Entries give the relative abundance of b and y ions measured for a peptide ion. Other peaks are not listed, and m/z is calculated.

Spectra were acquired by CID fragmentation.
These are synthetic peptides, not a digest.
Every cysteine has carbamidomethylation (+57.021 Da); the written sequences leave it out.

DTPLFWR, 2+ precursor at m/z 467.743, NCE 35
[
[217.082,70] = b2
[359.705,1000] = y5^2
[361.198,70] = y2
[427.219,30] = b4
[508.267,80] = y3
[574.287,20] = b5
[621.351,10] = y4
[718.404,250] = y5
]

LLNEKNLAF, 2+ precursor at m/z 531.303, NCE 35
[
[166.086,230] = y1
[227.175,140] = b2
[237.123,110] = y2
[299.682,20] = b5^2
[341.218,40] = b3
[350.207,10] = y3
[356.703,20] = b6^2
[413.245,70] = b7^2
[418.219,90] = y7^2
[448.764,480] = b8^2
[464.250,20] = y4
[470.261,90] = b4
[474.761,30] = y8^2
[592.345,80] = y5
[598.356,40] = b5
[712.399,30] = b6
[721.388,90] = y6
[825.483,310] = b7
[835.431,700] = y7
[896.520,1000] = b8
[948.515,20] = y8
]

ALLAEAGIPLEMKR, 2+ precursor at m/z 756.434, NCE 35
[
[298.213,50] = b3
[369.250,20] = b4
[434.254,60] = y3
[498.292,50] = b5
[507.792,20] = y9^2
[563.297,40] = y4
[569.329,50] = b6
[572.313,30] = y10^2
[607.832,140] = y11^2
[626.351,170] = b7
[664.374,100] = y12^2
[676.381,20] = y5
[720.916,20] = y13^2
[739.435,230] = b8
[773.434,1000] = y6
[886.518,120] = y7
[943.539,430] = y8
[1014.576,280] = y9
[1078.614,20] = b11
[1143.619,120] = y10
[1209.655,10] = b12
[1214.656,60] = y11
[1327.740,20] = y12
]

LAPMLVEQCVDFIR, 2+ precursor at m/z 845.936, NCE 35
[
[288.203,20] = y2
[413.222,20] = b4
[435.271,50] = y3
[526.306,40] = b5
[550.298,70] = y4
[625.374,80] = b6
[649.367,30] = y5
[754.417,1000] = b7
[789.394,50] = y13^2
[809.397,90] = y6
[882.475,30] = b8
[937.456,80] = y7
[1042.506,20] = b9
[1066.499,170] = y8
[1141.574,50] = b10
[1165.567,100] = y9
[1256.601,40] = b11
[1278.651,40] = y10
[1403.670,30] = b12
[1516.754,40] = b13
]

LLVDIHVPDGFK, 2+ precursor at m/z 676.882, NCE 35
[
[227.175,80] = b2
[294.181,10] = y2
[326.244,20] = b3
[351.203,180] = y3
[400.208,60] = y7^2
[441.271,140] = b4
[456.751,90] = y8^2
[466.230,20] = y4
[514.264,140] = y9^2
[554.355,70] = b5
[563.282,1000] = y5
[563.798,440] = y10^2
[620.340,170] = y11^2
[662.351,290] = y6
[691.414,150] = b6
[790.482,450] = b7
[799.410,490] = y7
[912.494,170] = y8
[1002.562,140] = b9
[1027.521,220] = y9
[1059.583,10] = b10
[1126.589,170] = y10
[1206.652,40] = b11
]

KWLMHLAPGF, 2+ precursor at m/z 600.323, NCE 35
[
[223.108,30] = y2
[315.182,20] = b2
[320.160,630] = y3
[321.174,110] = y6^2
[391.198,140] = y4
[428.266,30] = b3
[440.747,30] = b7^2
[489.273,90] = b8^2
[504.282,40] = y5
[517.784,270] = b9^2
[536.276,80] = y9^2
[559.306,80] = b4
[641.341,80] = y6
[696.365,90] = b5
[772.381,70] = y7
[809.449,210] = b6
[880.486,1000] = b7
[885.465,60] = y8
[977.539,10] = b8
[1034.560,50] = b9
[1071.544,120] = y9
]

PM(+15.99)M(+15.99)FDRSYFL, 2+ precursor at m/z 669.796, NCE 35
[
[245.095,80] = b2
[279.170,150] = y2
[392.131,40] = b3
[405.667,80] = b6^2
[442.234,10] = y3
[449.183,60] = b7^2
[530.715,550] = b8^2
[539.199,40] = b4
[604.249,1000] = b9^2
[621.270,40] = y9^2
[654.226,100] = b5
[685.367,160] = y5
[800.394,70] = y6
[810.327,80] = b6
[897.359,50] = b7
[947.462,120] = y7
[1060.423,290] = b8
[1094.498,210] = y8
[1207.491,30] = b9
[1241.533,30] = y9
]

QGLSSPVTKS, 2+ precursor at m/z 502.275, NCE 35
[
[234.145,273] = y2
[299.171,273] = b3
[335.193,455] = y3
[386.203,182] = b4
[409.735,182] = y8^2
[438.245,455] = y9^2
[449.753,909] = b9^2
[473.235,455] = b5
[531.314,1000] = y5
[618.346,909] = y6
[669.357,182] = b7
[705.378,818] = y7
[770.404,273] = b8
[818.462,182] = y8
]